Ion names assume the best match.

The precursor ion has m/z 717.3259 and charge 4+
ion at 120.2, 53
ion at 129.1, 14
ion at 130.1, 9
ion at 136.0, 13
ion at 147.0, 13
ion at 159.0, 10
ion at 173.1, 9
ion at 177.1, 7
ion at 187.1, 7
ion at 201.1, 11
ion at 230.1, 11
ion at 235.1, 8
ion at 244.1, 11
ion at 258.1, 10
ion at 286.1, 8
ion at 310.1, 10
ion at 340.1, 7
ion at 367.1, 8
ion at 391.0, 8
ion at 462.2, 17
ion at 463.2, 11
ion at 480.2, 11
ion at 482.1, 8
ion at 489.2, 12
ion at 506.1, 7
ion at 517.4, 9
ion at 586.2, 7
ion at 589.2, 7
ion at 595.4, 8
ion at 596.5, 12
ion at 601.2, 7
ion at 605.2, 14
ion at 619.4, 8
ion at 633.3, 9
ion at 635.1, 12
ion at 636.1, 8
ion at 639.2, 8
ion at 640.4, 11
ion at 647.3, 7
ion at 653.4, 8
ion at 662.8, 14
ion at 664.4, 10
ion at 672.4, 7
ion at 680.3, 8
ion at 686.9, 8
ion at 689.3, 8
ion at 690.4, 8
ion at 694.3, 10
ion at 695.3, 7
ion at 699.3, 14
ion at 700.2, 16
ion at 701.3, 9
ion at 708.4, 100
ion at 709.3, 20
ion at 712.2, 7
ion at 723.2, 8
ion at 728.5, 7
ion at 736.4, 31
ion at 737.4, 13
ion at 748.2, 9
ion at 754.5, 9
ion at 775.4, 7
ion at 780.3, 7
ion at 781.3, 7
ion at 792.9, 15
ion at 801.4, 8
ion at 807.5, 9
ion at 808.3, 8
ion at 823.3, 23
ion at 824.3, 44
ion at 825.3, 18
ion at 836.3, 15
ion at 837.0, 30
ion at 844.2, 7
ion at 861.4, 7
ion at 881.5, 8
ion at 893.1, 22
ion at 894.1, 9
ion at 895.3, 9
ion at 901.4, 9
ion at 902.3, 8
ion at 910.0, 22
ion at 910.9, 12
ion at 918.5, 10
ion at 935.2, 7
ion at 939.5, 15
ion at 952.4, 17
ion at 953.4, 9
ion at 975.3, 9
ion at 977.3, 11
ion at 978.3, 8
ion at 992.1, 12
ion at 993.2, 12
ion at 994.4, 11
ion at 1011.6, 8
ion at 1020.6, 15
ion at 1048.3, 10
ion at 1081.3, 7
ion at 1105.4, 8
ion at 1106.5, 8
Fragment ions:
Imm-F	120.2
y1-H2O	129.1
Imm-Y	136.0
y1	147.0
b2	244.1
y2	310.1
y3	482.1
b8^2+ or b4-NH3	489.2
b4	506.1
y4	595.4
b5	635.1
y12^2+	736.4
b6	748.2
y6	780.3
y13^2+	792.9
y14^2+	836.3
y15^2+	910.0
y8	952.4
y8 isotope	953.4
b8	977.3
b8 isotope	978.3
b9	1048.3
Rank 1: DKM[Oxidation]DEINDAFSLFDQEGDGKLD[Carbamidomethyl]YK 0.70
Observed mass: 2865.274 Da

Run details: In terms of species, the sample is from Exaiptasia diaphana. Sample details: material: host tissue fraction (symbionts removed). Cleavage enzyme: trypsin. Recorded with HCD fragmentation (instrument: Orbitrap Fusion Lumos). Fragment tolerance: 0.5 m/z.